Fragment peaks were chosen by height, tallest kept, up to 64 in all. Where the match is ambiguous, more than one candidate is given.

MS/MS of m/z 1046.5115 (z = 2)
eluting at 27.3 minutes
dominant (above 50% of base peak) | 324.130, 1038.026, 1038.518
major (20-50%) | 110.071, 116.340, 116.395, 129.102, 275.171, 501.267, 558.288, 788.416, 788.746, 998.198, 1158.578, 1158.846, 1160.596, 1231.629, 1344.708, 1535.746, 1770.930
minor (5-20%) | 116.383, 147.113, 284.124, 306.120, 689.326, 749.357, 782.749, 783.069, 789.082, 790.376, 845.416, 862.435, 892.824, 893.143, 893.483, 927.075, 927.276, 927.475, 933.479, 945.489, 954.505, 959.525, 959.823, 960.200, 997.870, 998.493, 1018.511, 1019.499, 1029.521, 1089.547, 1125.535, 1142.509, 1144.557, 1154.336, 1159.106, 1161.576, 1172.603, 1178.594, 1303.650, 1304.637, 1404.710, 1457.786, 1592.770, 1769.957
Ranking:
- SSSLNEARVNLMTMGPEGAK: very likely, 90%
Mods: none | Error: -0.2 ppm | Observed mass: 2091.008 Da | Residues whose order the peaks leave open: S1-R8, V9-M12, P16-E17, G18-A19
Interpreted peaks:
  129.102 y1-H2O
  147.113 y1
  275.171 y3
  501.267 y5
  558.288 y6
  689.326 y7
  790.376 y8
  845.416 b8

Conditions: Taxon: Akkermansia muciniphila ATCC BAA-835. Recorded for this sample: strain: MucT (ATCC BAA-835); material: cells; medium: basal medium; treatment: vehicle control; time: 21 h. The peptides result from digestion with trypsin. Spectra were recorded on Orbitrap Exploris 480 using HCD fragmentation.